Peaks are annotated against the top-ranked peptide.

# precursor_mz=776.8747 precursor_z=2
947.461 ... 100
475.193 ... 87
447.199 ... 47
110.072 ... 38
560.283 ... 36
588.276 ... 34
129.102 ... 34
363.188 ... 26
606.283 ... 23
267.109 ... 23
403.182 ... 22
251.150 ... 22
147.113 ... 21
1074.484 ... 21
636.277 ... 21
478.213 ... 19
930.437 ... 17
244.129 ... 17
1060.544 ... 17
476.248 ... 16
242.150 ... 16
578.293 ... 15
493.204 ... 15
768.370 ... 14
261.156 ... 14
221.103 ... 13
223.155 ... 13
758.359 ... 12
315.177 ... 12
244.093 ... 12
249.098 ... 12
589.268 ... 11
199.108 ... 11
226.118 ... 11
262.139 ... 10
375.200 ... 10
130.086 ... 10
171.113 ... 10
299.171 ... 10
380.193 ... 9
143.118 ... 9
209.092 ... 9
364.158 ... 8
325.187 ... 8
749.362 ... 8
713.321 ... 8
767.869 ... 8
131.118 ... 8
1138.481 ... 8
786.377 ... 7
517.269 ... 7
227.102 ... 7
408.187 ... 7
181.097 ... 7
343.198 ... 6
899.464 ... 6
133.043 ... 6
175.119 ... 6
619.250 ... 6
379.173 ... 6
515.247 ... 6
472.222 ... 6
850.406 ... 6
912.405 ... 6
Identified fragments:
- 147.113: y1+ +K
- 261.156: y2+ +N
- 375.200: y3+ +N
- 476.248: y4+ +T
- 636.277: y5+ +C(cam)
- 749.362: y6+ +I
- 850.406: y7+ +T
- 947.461: y8+ +P
- 1060.544: y9+ +L
- 227.102: b2+ +EP
- 493.204: b4+ +EH
- 606.283: b5+ +L
- 129.102: y1-H2O+
- 130.086: y1-NH3+
- 244.129: y2-NH3+
- 619.250: y5-NH3+
- 930.437: y8-NH3+
- 209.092: b2-H2O+
- 475.193: b4-H2O+
- 588.276: b5-H2O+
- 786.377: b7-H2O+
- 899.464: b8-H2O+
- 199.108: a2+
- 578.293: a5+
- 767.869: parent-H2O++
- 223.155: internal HL-CO
- 249.098: internal EH-H2O
- 251.150: internal HL
- 267.109: internal EH
- 380.193: internal EHL
- 472.222: internal PTIC(cam)
- 110.072: immonium H
- 133.043: immonium C(cam)
- 768.370: parent-H2O++ isotope
Proposed sequence: EPEHLPTIC(cam)TNNK
Conf.: very strong
Modifications: carbamidomethylation on C9
Formula: C65H105N19O23S
Calculated mass: 1551.7351 Da
Share of listed intensity explained: 63%
Bond coverage: 10 of 12

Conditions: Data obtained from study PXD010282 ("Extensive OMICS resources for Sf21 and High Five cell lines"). The study covers Spodoptera frugiperda and Trichoplusia ni. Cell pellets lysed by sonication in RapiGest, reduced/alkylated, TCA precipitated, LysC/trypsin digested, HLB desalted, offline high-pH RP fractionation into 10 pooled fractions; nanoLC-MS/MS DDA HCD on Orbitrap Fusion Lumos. Experimental condition: strain: Sf21; material: cells; extract: tryptic peptides, high pH reversed-phase prefractionated; method: MaxQuant Andromeda peak list, HCD FTMS. The protease here was trypsin. The peak lists were processed by MaxQuant, which moves fragments of known charge to their 1+ m/z.